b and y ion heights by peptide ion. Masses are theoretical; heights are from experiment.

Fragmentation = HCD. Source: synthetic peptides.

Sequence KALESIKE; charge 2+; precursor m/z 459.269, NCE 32
148.06 50 y1
200.14 12 b2
276.16 100 y2
313.22 19 b3
389.24 12 y3
442.27 15 b4
476.27 23 y4
529.30 19 b5
605.31 19 y5
642.38 50 b6
718.40 42 y6
770.48 8 b7
789.44 65 y7

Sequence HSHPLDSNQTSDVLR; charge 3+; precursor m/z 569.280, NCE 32
175.12 31 y1
225.10 36 b2
230.11 7 b4 2+
286.65 7 b5 2+
288.20 13 y2
344.16 55 b6 2+
362.16 36 b3
387.27 41 y3
387.68 14 b7 2+
444.70 38 b8 2+
459.21 5 b4
502.30 33 y4
508.73 20 b9 2+
572.29 15 b5
589.33 100 y5
672.84 11 y12 2+
687.32 18 b6
690.38 98 y6
774.35 11 b7
818.44 25 y7
888.40 22 b8
932.48 8 y8
1019.51 5 y9
1117.50 9 b10
1134.54 12 y10

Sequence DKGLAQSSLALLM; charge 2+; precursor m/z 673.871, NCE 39
150.06 80 y1
244.13 9 b2
263.14 91 y2
301.15 4 b3
307.17 6 b6 2+
376.23 2 y3
394.20 3 b8 2+
414.23 10 b4
450.74 6 b9 2+
485.27 19 b5
613.33 21 b6
700.36 11 b7
787.39 28 b8
900.48 42 b9
971.52 100 b10
1084.60 40 b11

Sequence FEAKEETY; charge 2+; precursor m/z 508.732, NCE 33
182.08 100 y1
277.12 62 b2
283.13 39 y2
348.16 9 b3
418.20 4 b7 2+
476.25 4 b4
605.29 12 b5
669.31 22 y5
734.34 19 b6
740.35 84 y6
835.38 17 b7
869.39 27 y7

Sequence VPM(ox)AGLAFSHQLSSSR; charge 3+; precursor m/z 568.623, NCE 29
175.12 9 y1
197.13 17 b2
407.71 30 y7 2+
415.20 4 b4
436.22 35 y4
451.23 9 y8 2+
524.76 17 y9 2+
549.30 57 y5
560.28 22 y10 2+
578.28 9 b11 2+
616.82 13 y11 2+
645.33 61 y12 2+
656.34 4 b7
677.36 52 y6
680.85 100 y13 2+
754.37 65 y14 2+
802.90 22 y15 2+
803.41 22 b8
814.42 17 y7
901.45 22 y8
1048.52 13 y9
1119.55 9 y10

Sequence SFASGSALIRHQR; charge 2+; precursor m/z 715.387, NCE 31
175.12 100 y1
235.11 60 b2
303.18 19 y2
306.14 25 b3
393.18 7 b4
411.76 6 y6 2+
440.24 50 y3
447.28 7 y7 2+
519.30 13 y9 2+
562.82 13 y10 2+
596.34 9 y4
598.34 20 y11 2+
628.33 6 b12 2+
671.87 7 y12 2+
721.35 10 b8
990.54 22 b10
1037.60 7 y9
1124.63 7 y10
1127.60 16 b11
1195.67 6 y11
1255.65 37 b12

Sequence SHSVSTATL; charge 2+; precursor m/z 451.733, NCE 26
132.10 76 y1
225.10 30 b2
233.15 100 y2
312.13 8 b3
335.66 6 b7 2+
386.19 15 b8 2+
411.20 11 b4
498.23 14 b5
599.28 13 b6
670.32 86 b7
771.36 48 b8

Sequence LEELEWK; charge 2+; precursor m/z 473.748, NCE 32
147.11 16 y1
243.13 66 b2
333.19 100 y2
372.18 34 b3
462.23 20 y3
485.26 1 b4
575.32 27 y4
704.36 70 y5
833.40 57 y6

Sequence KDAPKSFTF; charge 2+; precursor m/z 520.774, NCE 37
166.09 100 y1
244.13 20 b2
267.13 69 y2
315.17 33 b3
387.71 5 b7 2+
412.22 17 b4
438.23 5 b8 2+
540.31 17 b5
627.35 9 b6
629.33 19 y5
726.38 83 y6
774.41 14 b7
797.42 31 y7
875.46 11 b8
912.45 28 y8